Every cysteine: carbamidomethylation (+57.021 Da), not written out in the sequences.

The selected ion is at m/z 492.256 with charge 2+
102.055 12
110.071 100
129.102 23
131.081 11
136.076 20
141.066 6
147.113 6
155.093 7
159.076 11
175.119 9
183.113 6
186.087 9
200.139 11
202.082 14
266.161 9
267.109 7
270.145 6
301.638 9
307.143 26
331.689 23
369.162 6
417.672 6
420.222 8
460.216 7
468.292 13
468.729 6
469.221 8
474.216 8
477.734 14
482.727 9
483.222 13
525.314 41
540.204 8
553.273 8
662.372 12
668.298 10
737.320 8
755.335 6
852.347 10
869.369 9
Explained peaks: y1 (175.12), y4 (468.29), y5 (525.31), y6 (662.37), y6²⁺ (331.69), b2 (159.08), b6²⁺ (307.14), b2-H2O (141.07), a2 (131.08), imm H (110.07), imm Y (136.08)
Best candidate: SAYHGPPVR (almost certain)
PTMs: none
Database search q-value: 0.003
Measured neutral mass: 982.497 Da
Residues whose order the peaks leave open: S1-A2, P7-V8

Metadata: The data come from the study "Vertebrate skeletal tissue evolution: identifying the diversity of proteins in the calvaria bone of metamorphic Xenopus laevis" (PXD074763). The sample was obtained from Xenopus laevis. Experimental condition: material: calvaria bone (frontoparietal); time: stage NF60 (metamorphic tadpole). Enzyme used for proteolysis: trypsin. The mass spectrometer used was Q Exactive HF-X, with HCD as the fragmentation method.